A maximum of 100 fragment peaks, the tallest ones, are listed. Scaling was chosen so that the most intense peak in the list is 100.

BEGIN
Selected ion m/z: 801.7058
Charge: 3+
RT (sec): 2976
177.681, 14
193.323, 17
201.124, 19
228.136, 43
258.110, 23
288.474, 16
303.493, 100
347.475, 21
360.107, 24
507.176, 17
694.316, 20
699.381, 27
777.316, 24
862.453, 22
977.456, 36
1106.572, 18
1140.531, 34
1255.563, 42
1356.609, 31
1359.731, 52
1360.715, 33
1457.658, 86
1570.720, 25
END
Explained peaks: b2 (228.136); internal DDE (360.107); internal DDEF (507.176); y6 (699.381); y7 (862.453); y8 (977.456); y9 (1140.531); y10 (1255.563); y11 (1356.609); y12 (1457.658); y13 (1570.720)
ID: VQVDDEFITTDYDYQTSHVK, 0.90
Mods: none
Chemical formula: C106H155N25O39
Calculated mass: 2402.0914 Da
Mass error: +1.7 ppm
Matched intensity: 52%
Backbone bonds with an ion: 9 of 19
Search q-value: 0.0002
Neutral mass: 2402.096 Da
Residues the ladder does not order: V1-Q2, V3-F7, Q15-K20

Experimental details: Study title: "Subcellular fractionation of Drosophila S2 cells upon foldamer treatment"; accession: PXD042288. The sample is from Drosophila melanogaster. Sample conditions: material: cultured cells; medium: Schneider's Drosophila medium; time: 48 h. Cleaved with trypsin. Mass spectrometer Q Exactive HF, fragmentation HCD.